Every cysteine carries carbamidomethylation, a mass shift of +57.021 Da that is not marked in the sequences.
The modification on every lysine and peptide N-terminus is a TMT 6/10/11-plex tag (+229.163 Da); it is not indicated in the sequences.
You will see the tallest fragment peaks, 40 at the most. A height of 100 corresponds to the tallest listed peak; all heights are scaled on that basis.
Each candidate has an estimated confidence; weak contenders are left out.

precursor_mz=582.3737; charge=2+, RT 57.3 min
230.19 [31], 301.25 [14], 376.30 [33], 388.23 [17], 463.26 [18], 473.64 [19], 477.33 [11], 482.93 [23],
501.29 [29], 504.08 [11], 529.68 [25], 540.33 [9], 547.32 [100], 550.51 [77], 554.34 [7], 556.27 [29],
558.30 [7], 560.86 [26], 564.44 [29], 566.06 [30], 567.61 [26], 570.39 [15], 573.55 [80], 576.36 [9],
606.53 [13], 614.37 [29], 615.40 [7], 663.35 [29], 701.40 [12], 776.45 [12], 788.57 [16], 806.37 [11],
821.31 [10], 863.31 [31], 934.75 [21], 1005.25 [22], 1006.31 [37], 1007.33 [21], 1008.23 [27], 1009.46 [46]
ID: ASLLSSK
P(correct): 98%
Could also be: none found
Chemical formula: C46[13C]8H96N10[15N]2O15
Calculated mass: 1162.7327 Da
Explained intensity: 29%
Cleavages seen: 6 of 6
Protein: DnaJ homolog subfamily C member 13 (DNAJC13, O75165)
Annotation: 573.55 (parent-H2O²⁺); 376.30 (y1); 614.37 (b4); 501.29 (b3); 663.35 (y4); 463.26 (y2); 388.23 (b2); 788.57 (b6); 301.25 (b1); 701.40 (b5); 776.45 (y5); 615.40 (b4 13C)

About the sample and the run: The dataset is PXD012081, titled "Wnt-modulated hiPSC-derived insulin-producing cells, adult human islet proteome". The sample is from Homo sapiens. Sample details: run type: fraction series; material: hiPSC-derived pancreatic endocrine cells and adult pancreatic islets (mixed in TMT pool); extract: basic pH reversed-phase peptide fraction. The peptides result from digestion with trypsin. The instrument in this experiment was Orbitrap Fusion; ions were fragmented by CID. Fragment tolerance: 0.5 m/z.